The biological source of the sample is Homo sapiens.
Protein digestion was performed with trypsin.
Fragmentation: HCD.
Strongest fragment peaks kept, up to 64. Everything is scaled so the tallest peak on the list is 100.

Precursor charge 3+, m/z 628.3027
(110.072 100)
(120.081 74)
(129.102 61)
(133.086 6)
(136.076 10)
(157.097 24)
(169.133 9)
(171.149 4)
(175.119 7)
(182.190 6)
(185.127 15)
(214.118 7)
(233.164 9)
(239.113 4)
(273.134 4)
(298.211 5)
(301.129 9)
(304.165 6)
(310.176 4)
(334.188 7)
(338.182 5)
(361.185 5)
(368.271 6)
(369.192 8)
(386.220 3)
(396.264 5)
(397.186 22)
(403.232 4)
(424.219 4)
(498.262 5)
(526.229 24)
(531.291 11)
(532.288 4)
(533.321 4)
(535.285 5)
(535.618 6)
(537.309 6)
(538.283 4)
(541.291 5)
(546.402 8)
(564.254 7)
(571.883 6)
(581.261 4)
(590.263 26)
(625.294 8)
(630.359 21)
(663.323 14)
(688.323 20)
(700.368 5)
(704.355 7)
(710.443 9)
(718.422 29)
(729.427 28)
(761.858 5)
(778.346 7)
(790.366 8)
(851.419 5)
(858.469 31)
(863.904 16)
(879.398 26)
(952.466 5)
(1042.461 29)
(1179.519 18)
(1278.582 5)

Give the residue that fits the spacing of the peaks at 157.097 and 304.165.
The spacing comes out at 147.068. That corresponds to phenylalanine (F), residue mass 147.068.

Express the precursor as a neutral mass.
1881.886 Da, found by subtracting 1.00728 from the m/z and multiplying the difference by 3.

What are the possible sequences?
[Carbamyl]-IFGFPVHYTDVSNMGR 99%

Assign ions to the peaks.
110.072 H immonium
120.081 F immonium
129.102 a1
1042.461 y9
590.263 y10++
879.398 y8
157.097 b1
688.323 y12++
1179.519 y10
863.904 y15++
663.323 y6
136.076 Y immonium
301.129 internal HY
790.366 y14++
564.254 y5
778.346 y7
334.188 internal PVH
175.119 y1
304.165 b2
361.185 b3
761.858 y13++
1278.582 y11
239.113 y4++
273.134 internal HY-CO
581.261 y10-H2O++